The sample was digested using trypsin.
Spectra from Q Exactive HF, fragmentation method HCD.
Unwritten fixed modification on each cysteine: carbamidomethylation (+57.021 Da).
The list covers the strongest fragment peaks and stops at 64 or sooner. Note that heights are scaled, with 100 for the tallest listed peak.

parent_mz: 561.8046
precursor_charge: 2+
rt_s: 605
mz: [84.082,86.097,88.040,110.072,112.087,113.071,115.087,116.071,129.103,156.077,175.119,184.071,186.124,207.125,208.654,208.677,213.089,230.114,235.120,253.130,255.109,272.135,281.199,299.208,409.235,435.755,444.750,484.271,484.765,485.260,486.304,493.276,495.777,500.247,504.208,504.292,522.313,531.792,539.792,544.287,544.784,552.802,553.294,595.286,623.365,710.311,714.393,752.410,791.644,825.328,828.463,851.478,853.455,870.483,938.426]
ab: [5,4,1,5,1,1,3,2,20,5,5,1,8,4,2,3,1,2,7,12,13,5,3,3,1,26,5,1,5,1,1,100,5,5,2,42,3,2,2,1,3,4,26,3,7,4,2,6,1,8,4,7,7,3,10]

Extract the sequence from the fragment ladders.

The 2+ precursor at m/z 561.8046 corresponds to a neutral mass of 1121.595 Da.

The y ladder begins at 19.018 (water plus a proton) and is read from the C-terminus:
y1 156.077: +137.059 = H
y2 253.130: +97.053 = P
y3 409.235: +156.105 = R
y4 522.313: +113.078 = L/I
y5 623.365: +101.052 = T
y6 752.410: +129.045 = E
y7 851.478: +99.068 = V
Remaining mass between the last y ion and MH+: 271.12 = a gap, perhaps D + R

b ions read from the N-terminal end; the starting point is a proton (1.007):
b2 272.135: +271.128 = a gap, perhaps D + R
b4 500.247: +228.112 = a gap, perhaps D + L/I, or E + V, or M + P
b ion 870.483: +370.236 = a gap, not read here
End of the b ladder to MH+ - H2O: 234.11 = a gap, perhaps A + Y, or F + S, or H + P

Combined: <271.128>VETLRPH. These steps give only the mass of each gap. L = Leu or Ile.

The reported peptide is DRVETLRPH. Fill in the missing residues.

DR weighs 271.128, for the gap of 271.128.
Whole peptide: calculated 1121.594 Da, measured 1121.595.

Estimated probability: 99%
Identified fragments:
imm L/I 86.097
a1 88.040
imm H 110.072
imm R-NH3 112.087
y1 156.077
y2-H2O 235.120
y2 253.130
b2-NH3 255.109
b2 272.135
y3 409.235
b8++ 484.271
y8-NH3++ 495.777
b4 500.247
y8++ 504.292
y4 522.313
parent-H2O++ 552.802
parent-NH3++ 553.294
y5 623.365
y6 752.410
y7 851.478
b7-NH3 853.455
b7 870.483